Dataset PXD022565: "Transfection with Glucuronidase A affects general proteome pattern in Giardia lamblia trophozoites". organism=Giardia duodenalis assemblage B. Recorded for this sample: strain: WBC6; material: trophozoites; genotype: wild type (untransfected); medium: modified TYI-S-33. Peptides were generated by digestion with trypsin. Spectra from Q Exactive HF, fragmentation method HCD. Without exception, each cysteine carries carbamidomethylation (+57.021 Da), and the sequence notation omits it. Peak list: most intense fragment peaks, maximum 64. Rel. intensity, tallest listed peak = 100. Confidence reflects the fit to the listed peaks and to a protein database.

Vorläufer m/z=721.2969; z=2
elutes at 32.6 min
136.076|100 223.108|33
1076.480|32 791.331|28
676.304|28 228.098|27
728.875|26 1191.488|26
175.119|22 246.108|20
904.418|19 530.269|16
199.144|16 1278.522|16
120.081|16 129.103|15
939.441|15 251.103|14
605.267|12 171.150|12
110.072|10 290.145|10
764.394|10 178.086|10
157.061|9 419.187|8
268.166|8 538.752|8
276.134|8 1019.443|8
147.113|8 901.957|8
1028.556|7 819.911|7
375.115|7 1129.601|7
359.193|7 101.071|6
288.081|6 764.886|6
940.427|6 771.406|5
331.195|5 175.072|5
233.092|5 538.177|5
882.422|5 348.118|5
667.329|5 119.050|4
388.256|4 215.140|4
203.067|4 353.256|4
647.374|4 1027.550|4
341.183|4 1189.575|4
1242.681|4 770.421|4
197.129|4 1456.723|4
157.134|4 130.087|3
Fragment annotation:
- immonium Y, 136.076
- a_2, 223.108
- y_6, 791.331
- y_5, 676.304
- y_10, 1191.488
- y_1, 175.119
- y_7, 904.418
- y_11, 1278.522
- b_2, 251.103
- y_4, 605.267
- y_2, 290.145
- y_3, 419.187
- y_8, 1019.443
- internal SDGD, 375.115
- internal DGD, 288.081
- b_2-H2O, 233.092
- b_5, 538.177
- b_3-H2O, 348.118
- internal SD, 203.067
Assignment: YSDGDLDAWEDR
How sure: confident
Modified residues: none
Theoretical neutral mass: 1440.5794 Da
Mass error: -0.1 ppm
Bonds covered: 10 of 11
Measured neutral mass: 1440.579 Da
Probable co-eluting peptide: SSALFQAPGLIHGSQHPNSGR, charge 3, m/z 721.03; its peaks: b_2 175.072, b_3 246.108, b_4 359.193, y_5 530.269, y_6 667.329, y_8 882.422, y_9 939.441, y_11 1189.575